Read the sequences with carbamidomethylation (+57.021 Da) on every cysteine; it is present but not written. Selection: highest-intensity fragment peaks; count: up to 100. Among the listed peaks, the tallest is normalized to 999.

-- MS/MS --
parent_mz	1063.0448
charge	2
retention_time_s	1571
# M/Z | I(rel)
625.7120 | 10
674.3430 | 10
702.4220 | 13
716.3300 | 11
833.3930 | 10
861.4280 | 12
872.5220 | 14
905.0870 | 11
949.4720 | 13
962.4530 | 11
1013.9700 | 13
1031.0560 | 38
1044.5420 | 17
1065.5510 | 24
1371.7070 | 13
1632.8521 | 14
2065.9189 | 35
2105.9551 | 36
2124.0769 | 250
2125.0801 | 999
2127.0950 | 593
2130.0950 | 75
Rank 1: KIYPTVNCQPLGM(ox)ISLM(ox)K
Match confidence: 0.60
What each peak is: 702.4220: b6 | 1371.7070: b12 | 2125.0801: precursor

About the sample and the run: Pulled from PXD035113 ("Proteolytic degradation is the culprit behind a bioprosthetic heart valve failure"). Sample species: Homo sapiens. The study asks which factors drive structural valve deterioration of bioprosthetic heart valves fixed with ethylene glycol diglycidyl ether (EGDE) instead of glutaraldehyde. Proteomes of EGDE-treated bioprosthetic valves explanted because of structural valve deterioration were compared with native aortic valves excised for calcific aortic valve disease. Proteolysis was carried out with trypsin. Instrument of acquisition: maXis.